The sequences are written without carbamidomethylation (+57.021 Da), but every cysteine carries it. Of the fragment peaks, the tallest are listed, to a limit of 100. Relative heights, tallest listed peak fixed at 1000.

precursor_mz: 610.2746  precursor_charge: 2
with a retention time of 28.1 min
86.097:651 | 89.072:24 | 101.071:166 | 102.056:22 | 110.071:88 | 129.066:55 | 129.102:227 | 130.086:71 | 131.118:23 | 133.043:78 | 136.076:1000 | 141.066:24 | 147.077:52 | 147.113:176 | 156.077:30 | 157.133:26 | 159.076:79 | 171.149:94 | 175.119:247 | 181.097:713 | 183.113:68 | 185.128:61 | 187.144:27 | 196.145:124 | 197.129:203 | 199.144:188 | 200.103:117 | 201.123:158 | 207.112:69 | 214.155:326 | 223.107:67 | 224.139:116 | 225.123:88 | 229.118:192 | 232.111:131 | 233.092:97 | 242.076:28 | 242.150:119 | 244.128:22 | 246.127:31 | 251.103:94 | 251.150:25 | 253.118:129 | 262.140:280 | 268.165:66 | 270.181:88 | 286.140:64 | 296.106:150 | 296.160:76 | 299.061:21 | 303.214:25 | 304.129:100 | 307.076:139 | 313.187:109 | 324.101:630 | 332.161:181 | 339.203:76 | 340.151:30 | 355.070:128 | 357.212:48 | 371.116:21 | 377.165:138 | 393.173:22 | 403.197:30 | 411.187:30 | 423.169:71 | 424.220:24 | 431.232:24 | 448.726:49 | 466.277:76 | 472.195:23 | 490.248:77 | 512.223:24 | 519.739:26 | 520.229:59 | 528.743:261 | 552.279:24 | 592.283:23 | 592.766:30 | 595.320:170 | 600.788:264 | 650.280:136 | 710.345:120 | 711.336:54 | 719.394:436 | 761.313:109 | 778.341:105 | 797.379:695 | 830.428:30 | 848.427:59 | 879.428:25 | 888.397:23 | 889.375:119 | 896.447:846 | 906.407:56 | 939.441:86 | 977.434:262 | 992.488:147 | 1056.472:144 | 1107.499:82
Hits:
1. YCVSDEYKR: high
Elemental formula: C52H78N14O18S
Calculated mass: 1218.5339 Da
Share of listed intensity explained: 35%
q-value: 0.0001
Taxon: Giardia intestinalis
Order taken from the database: none
Fragment assignments: y1 +R = 175.119, y2 +K = 303.214, y3 +Y = 466.277, y4 +E = 595.320, y5 +D = 710.345, y6 +S = 797.379, y7 +V = 896.447, y7²⁺ = 448.726, y8 +C = 1056.472, y8²⁺ = 528.743, b2 +YC = 324.101, b3 +V = 423.169, y7-NH3 = 879.428, y8-H2O²⁺ = 519.739, y8-NH3²⁺ = 520.229, a2 = 296.106, Imm-E = 102.056, Imm-C(cam) = 133.043, Imm-Y = 136.076
Further peaks fit a co-eluting peptide: QLAQQCLDDK, charge 2, m/z 609.79; its peaks: y1 = 147.113, b2 = 242.150, y2 = 262.140, b3 = 313.187, y3 = 377.165, y4 = 490.248, y5 = 650.280, y6 = 778.341, y8 = 977.434

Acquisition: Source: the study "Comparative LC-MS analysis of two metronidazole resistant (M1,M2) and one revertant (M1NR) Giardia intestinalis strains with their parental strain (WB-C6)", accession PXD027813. Sample source (organism): Giardia lamblia ATCC 50803. Trophozoites grown to 80% confluence in TYI-S-33, PBS-washed pellets lysed in octyl glucopyranoside/6 M urea, reduced, alkylated, on-filter trypsin digest; label-free 150 min C18 reversed-phase gradient on Q Exactive Plus Orbitrap. Sample conditions: material: trophozoite cells; medium: TYI-S-33; strain: WB-C6; genotype: parental, metronidazole sensitive. Enzymatic digestion was performed using trypsin. Fragmentation was carried out by HCD, with Q Exactive Plus as the instrument.